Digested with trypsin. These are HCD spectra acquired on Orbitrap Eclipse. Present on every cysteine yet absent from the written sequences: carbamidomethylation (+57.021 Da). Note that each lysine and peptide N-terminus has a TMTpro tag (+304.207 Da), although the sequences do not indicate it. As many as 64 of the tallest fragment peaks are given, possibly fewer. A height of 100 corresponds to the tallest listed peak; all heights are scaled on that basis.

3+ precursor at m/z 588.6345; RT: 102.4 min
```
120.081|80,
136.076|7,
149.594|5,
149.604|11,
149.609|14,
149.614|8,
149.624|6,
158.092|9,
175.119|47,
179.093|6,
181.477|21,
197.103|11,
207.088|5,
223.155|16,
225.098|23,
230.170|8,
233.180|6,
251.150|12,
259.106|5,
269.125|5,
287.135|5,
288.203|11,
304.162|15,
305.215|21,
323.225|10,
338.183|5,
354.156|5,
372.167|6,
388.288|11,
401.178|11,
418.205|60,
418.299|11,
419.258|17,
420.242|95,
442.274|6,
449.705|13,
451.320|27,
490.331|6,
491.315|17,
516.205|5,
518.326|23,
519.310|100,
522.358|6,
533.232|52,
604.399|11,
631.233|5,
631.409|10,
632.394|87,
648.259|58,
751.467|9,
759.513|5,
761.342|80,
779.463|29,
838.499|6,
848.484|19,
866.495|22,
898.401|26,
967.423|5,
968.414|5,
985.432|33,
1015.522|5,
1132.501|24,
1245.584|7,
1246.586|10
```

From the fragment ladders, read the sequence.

The neutral mass calculated from the precursor m/z 588.6345 and charge 3+ is 1762.882 Da.

The y series goes from the C-terminus, and its starting value is water plus a proton (19.018):
y1 175.119: +156.101 = R
y2 304.162: +129.043 = E
y3 418.205: +114.043 = N
y4 533.232: +115.027 = D
y5 648.259: +115.027 = D
y6 761.342: +113.083 = L/I
y7 898.401: +137.059 = H
y8 985.432: +87.031 = S
y9 1132.501: +147.069 = F
y10 1245.584: +113.083 = L/I
MH+ - last y ion: 518.30 = a mass that would fit D + V, after taking off the terminal +304.21

b ladder (N-terminus first), start = proton (1.007):
b1 420.242: +419.235 = a mass that would fit D, after taking off the terminal +304.21
b2 519.310: +99.068 = V
b3 632.394: +113.084 = L/I
b4 779.463: +147.069 = F
b5 866.495: +87.032 = S

From these steps alone: <419.235>VLFSHLDDNER. I and L are not distinguished.

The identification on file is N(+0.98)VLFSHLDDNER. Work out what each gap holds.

419.235 = (+304.21)-N(+0.98) (calculated 419.234)
Its calculated mass is 1762.881 Da, and the precursor gives 1762.882.

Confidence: 98%
Fragment annotation:
immonium F 120.081
y1-NH3+ 158.092
y1+ 175.119
int SH-CO 197.103
int SH-H2O 207.088
int HL-CO 223.155
int SH 225.098
int HL 251.150
y2-NH3+ 287.135
y2+ 304.162
tag ion 305.215
int SHL 338.183
y6-H2O++ 372.167
y3-NH3+ 401.178
y3+ 418.205
b1+ 420.242
y7++ 449.705
a2+ 491.315
y4-NH3+ 516.205
b2+ 519.310
y4+ 533.232
a3+ 604.399
y5-NH3+ 631.233
b3+ 632.394
y5+ 648.259
a4+ 751.467
y6+ 761.342
b4+ 779.463
a5+ 838.499
b5-H2O+ 848.484
b5+ 866.495
y7+ 898.401
y8-H2O+ 967.423
y8-NH3+ 968.414
y8+ 985.432
y9+ 1132.501
y10+ 1245.584
y10+ 13C 1246.586